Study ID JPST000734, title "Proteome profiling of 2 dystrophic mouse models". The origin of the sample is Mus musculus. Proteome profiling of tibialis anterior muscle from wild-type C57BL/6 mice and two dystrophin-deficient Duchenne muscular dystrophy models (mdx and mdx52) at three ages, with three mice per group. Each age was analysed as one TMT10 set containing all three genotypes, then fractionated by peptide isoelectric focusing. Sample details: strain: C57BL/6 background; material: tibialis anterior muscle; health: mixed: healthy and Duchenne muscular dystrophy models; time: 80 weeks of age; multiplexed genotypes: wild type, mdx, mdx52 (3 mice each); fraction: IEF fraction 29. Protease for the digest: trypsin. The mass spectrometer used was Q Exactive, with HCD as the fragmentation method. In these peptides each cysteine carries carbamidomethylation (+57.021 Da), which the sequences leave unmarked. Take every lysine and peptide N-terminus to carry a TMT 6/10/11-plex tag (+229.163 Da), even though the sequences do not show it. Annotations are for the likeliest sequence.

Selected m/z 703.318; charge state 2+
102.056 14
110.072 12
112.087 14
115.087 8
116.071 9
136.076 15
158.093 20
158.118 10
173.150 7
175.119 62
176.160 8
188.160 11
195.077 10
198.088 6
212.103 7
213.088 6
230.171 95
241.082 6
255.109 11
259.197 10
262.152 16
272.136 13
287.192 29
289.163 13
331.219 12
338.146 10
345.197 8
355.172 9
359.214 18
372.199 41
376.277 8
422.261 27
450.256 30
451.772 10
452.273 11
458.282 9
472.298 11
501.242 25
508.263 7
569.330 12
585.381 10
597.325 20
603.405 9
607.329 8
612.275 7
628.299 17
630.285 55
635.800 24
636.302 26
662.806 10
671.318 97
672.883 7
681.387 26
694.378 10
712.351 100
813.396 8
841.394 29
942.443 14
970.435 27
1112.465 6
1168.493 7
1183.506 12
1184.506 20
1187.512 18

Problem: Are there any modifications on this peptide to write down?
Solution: Yes, the peptide has oxidation on M7.

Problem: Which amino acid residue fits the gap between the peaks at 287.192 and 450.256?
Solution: The residue mass of tyrosine (Y) is 163.063, which matches the gap of 163.064.

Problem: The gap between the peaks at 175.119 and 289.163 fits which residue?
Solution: The residue mass of asparagine (N) is 114.043, which matches the gap of 114.044.

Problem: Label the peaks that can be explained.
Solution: y1+ +R = 175.12, y2+ +N = 289.16, b1+ +G = 287.19, b2+ +Y = 450.26, b3+ +F = 597.33, b4+ +D = 712.35, b5+ +E = 841.39, b6+ +E = 970.44, y1-NH3+ = 158.09, y2-NH3+ = 272.14, y3-CH4SO+ = 372.20, y4-CH4SO+ = 501.24, y5-CH4SO+ = 630.29, a1+ = 259.20, a2+ = 422.26, a3+ = 569.33, a5+ = 813.40, a6+ = 942.44, precursor-CH4SO++ = 671.32, imm E = 102.06, imm R-NH3 = 112.09, imm Y = 136.08, intact tag = 230.17

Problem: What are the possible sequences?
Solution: GYFDEEM(ox)NR (very strong, 99%)

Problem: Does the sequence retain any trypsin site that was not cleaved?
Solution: Zero missed sites.

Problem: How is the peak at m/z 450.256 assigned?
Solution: The ion at m/z 450.256 is b2+, corresponding to the first 2 residues (GY), charge 1+.

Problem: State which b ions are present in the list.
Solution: b1, b2, b3, b4, b5 and b6.